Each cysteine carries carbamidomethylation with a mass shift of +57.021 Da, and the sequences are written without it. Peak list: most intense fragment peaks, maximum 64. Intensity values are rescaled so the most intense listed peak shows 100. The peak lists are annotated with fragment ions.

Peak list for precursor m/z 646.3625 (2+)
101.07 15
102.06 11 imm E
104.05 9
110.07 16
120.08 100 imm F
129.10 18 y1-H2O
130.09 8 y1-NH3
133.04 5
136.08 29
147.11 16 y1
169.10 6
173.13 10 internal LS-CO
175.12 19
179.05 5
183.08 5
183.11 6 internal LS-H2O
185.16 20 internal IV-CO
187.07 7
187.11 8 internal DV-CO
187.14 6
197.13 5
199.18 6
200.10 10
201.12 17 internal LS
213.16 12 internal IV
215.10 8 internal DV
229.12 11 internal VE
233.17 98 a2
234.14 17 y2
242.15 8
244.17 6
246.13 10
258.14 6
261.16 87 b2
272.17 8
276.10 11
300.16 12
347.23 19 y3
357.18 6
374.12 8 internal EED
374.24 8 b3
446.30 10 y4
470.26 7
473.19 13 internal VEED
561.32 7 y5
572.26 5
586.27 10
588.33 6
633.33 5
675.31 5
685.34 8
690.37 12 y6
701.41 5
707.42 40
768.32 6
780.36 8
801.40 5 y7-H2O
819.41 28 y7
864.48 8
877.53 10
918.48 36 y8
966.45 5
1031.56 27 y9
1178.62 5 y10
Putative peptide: LFIVEEDVLSK
P(correct): 99%
Other candidates: nothing close
Modifications: none
Chemical formula: C60H98N12O19
Theoretical neutral mass: 1290.7071 Da
Mass error: +2.6 ppm
Share of listed intensity explained: 65%
Cleavages seen: 10 of 10
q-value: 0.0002
Observed mass: 1290.710 Da
Order taken from the database: none

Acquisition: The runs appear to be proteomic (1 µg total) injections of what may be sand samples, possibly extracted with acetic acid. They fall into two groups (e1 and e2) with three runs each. Protease used: trypsin. Precursor fragmentation: HCD.